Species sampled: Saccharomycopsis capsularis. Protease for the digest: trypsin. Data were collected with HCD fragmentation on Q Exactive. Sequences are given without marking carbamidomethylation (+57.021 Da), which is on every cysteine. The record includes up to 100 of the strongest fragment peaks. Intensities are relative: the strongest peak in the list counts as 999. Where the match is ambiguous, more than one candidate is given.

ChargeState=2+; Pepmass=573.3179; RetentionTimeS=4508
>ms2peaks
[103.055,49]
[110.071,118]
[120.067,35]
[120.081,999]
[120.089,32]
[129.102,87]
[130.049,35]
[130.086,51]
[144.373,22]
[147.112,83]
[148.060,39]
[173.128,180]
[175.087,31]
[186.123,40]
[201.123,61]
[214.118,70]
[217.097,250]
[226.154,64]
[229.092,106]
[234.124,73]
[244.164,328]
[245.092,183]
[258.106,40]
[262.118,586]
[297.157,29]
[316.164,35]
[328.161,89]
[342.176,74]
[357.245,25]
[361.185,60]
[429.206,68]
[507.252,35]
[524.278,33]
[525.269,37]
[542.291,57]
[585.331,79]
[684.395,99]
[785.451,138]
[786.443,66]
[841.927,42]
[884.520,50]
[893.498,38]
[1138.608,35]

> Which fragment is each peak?
147.112 -> y1 +K | 244.164 -> y2 +P | 357.245 -> y3 +I | 585.331 -> y5 +NN | 684.395 -> y6 +V | 785.451 -> y7 +T | 884.520 -> y8 +V | 262.118 -> b2 +FN | 361.185 -> b3 +V | 129.102 -> y1-18 | 130.086 -> y1-17 | 226.154 -> y2-18 | 245.092 -> b2-17 | 234.124 -> a2 | 173.128 -> int(VT-28) | 186.123 -> int(NV-28) | 201.123 -> int(VT) | 214.118 -> int(NV) | 229.092 -> int(NN) | 328.161 -> int(VNN) | 342.176 -> int(NNI) | 429.206 -> int(TVNN) | 120.081 -> immonium F

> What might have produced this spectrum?
- FNVTVNNIPK - very strong, 99%

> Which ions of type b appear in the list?
b2 and b3.